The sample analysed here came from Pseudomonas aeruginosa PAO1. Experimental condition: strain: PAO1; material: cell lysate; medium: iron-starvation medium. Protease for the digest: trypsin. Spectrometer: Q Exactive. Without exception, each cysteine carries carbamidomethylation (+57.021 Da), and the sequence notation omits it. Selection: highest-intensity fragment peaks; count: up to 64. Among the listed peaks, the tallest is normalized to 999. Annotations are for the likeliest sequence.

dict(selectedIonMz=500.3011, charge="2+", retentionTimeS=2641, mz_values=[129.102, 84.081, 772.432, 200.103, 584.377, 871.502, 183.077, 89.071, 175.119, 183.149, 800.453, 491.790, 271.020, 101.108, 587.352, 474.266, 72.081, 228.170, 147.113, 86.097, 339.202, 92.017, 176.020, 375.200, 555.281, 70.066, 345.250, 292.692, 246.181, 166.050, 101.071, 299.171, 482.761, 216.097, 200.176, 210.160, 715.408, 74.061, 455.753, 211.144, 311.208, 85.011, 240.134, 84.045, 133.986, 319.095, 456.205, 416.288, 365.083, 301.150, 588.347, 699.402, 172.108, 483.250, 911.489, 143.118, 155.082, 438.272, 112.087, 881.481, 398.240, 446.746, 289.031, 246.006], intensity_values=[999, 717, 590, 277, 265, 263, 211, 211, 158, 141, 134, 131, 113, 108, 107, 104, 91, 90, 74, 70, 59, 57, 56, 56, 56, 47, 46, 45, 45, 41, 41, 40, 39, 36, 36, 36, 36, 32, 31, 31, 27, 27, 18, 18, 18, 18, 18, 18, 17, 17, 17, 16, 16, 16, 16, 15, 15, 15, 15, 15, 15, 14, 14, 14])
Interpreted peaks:
y1: 175.119
y3: 375.200
y4: 474.266
y5: 587.352
y6: 715.408
y7: 772.432
y8: 871.502
b2: 228.170
b2-H2O: 210.160
b2-NH3: 211.144
a1: 101.108
a2: 200.176
prec-NH3++: 491.790
internal-GQL: 299.171
internal-VGQL: 398.240
V immonium: 72.081
E-H2O immonium: 84.045
K-NH3 immonium: 84.081
L/I immonium: 86.097
Q immonium: 101.071
R-NH3 immonium: 112.087
Likeliest peptide: KVGQLVAER [firm]
Elemental formula: C43H78N14O13
Explained intensity: 45%
Protein: Large ribosomal subunit protein uL18 (rplR, Q9HWF1)
Residues: 72-80
Protein's organism: Pseudomonas aeruginosa
Precursor neutral mass: 998.588 Da
Residues whose order the peaks leave open: A7-E8
Likely also present: AQTDPAAVVK, charge 2, m/z 500.28; its peaks: y1 147.113, b2 200.103, y2 246.181, b3 301.150, y3 345.250, y4 416.288, y6 584.377, y7 699.402, y8 800.453